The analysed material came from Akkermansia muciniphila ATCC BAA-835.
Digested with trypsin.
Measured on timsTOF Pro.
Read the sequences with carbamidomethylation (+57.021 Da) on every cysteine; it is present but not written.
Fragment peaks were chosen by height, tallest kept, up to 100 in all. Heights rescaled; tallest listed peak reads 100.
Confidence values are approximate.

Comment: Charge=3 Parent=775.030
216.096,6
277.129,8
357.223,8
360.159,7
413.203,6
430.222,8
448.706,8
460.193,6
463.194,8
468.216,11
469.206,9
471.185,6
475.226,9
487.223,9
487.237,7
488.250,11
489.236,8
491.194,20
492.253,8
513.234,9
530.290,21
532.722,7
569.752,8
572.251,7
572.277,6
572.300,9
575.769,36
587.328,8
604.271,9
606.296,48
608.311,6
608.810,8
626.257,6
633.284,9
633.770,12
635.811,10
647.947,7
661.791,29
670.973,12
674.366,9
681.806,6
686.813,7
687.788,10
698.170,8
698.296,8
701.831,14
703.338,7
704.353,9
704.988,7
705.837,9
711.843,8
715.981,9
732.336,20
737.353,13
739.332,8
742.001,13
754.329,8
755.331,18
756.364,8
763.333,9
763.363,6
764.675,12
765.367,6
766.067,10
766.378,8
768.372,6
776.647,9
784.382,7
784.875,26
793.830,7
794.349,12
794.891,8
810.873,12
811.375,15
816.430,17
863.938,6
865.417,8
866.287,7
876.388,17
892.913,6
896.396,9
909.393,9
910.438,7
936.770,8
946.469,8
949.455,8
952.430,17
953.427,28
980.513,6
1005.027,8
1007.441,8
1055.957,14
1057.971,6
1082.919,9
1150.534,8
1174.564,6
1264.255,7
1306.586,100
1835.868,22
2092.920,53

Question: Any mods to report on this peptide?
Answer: No modifications to list.

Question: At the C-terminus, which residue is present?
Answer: Arginine, i.e. R.

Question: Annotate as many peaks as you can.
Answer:
ion	m/z
GTG internal	216.096
y4-NH3	475.226
PDFM internal	491.194
y4	492.253
b5	572.300
y12++	575.769
y6	606.296
y13++	633.284
y14++	661.791
b6	703.338
PDFMIQ internal	732.336
y7	737.353
y16++	754.329
y8	794.349
y17++	810.873
y17++ M+1	811.375
b7	816.430
y18++	876.388
y10	952.430
y20++	1007.441
y21++	1055.957
y12	1150.534
y21-H2O	2092.920

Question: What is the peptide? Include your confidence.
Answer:
- VIPDFMIQGGDPTGTGMGGPGYR - confident, 99%